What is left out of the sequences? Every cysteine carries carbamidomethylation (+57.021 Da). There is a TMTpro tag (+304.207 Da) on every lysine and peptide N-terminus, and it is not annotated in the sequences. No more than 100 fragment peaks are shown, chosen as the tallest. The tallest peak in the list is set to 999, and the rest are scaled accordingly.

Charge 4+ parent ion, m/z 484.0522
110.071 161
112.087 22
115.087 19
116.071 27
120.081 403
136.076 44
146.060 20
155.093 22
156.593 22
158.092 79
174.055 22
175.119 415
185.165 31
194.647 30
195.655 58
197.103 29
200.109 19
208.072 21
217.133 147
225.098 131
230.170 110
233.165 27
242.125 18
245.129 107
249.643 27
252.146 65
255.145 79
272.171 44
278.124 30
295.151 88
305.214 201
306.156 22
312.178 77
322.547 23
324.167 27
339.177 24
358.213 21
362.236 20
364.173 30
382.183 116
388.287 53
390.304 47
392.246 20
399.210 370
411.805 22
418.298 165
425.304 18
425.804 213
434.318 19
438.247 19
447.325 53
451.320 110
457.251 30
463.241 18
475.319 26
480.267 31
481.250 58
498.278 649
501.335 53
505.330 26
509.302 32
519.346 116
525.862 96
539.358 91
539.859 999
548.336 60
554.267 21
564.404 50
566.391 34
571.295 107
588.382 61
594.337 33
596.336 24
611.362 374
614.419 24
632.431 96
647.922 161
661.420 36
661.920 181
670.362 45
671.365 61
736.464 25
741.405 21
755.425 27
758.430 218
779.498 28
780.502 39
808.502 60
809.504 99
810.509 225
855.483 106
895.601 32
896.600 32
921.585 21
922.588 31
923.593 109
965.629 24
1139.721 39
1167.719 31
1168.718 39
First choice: LKDLPFIVSHR 99%
Chemical formula: C78[13C]14H151N19[15N]4O21
Calculated monoisotopic mass: 1932.1806 Da
Mass error: -0.5 ppm
Matched intensity: 66%
Backbone bonds with an ion: 10 of 10
Protein: Tripeptidyl-peptidase 2 (TPP2, P29144)
Organism: Homo sapiens
Fragment matches: imm(H) 110.071, imm(R-NH3) 112.087, imm(F) 120.081, y_2++ 156.593, y_1-NH3 158.092, y_1 175.119, int(SH-CO) 197.103, y_3++ 200.109, int(PF-CO) 217.133, int(SH) 225.098, int(PF) 245.129, y_4++ 249.643, y_2-NH3 295.151, cleaved tag 305.214, int(VSH-H2O) 306.156, y_2 312.178, int(VSH) 324.167, int(LPF) 358.213, y_3-NH3 382.183, a_1 390.304, y_3 399.210, b_1 418.298, b_2++ 425.804, y_4-H2O 480.267, y_4-NH3 481.250, y_4 498.278, b_4++ 539.859, int(KD) 548.336, b_5++ 588.382, y_5-NH3 594.337, y_5 611.362, int(KDL) 661.420, b_6++ 661.920, y_6-NH3 741.405, y_6 758.430, y_7 855.483, b_3 965.629

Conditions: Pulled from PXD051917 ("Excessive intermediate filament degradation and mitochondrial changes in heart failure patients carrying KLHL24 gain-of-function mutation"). Sample species: Homo sapiens. The peptides result from digestion with trypsin. Spectra were acquired by HCD fragmentation; the instrument was Orbitrap Exploris 480.